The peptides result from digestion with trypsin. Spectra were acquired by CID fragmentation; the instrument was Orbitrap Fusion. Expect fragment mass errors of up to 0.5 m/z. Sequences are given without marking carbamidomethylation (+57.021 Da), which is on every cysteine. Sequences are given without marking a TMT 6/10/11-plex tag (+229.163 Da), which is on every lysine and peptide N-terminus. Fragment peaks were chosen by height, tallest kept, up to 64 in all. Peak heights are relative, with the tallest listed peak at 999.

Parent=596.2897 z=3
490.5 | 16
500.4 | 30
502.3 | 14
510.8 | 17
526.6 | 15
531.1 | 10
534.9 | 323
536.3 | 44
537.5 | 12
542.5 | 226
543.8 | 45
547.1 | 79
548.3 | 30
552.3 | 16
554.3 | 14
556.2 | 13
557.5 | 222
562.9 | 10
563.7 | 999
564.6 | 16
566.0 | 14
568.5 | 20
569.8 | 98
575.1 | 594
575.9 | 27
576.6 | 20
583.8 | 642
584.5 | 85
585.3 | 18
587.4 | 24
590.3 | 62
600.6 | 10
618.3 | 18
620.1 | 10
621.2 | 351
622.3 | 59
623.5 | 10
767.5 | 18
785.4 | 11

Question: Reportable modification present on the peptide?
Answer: Yes, the peptide has oxidation on M1 and phosphorylation on S7.

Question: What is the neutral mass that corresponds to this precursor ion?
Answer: 1785.847 Da. Working: subtract the proton mass 1.00728 from the m/z, then multiply by 3.

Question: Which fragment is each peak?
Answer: 583.8 y7^2+, 621.2 b3 +M(+15.99)ED, 536.3 b7-H3PO4^2+, 534.9 y7-H3PO4^2+ or y6^2+, 563.7 p-H3PO4^3+, 622.3 b3 iso1

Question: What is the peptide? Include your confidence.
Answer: M(+15.99)EDPQRS(+79.97)QNK
Estimated probability: 0.95
Not ruled out: n/a

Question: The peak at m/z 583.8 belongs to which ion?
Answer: The ion y7^2+ accounts for m/z 583.8: the last 7 residues (PQRSQNK), charge 2+.

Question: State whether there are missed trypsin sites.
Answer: 1 (after R6).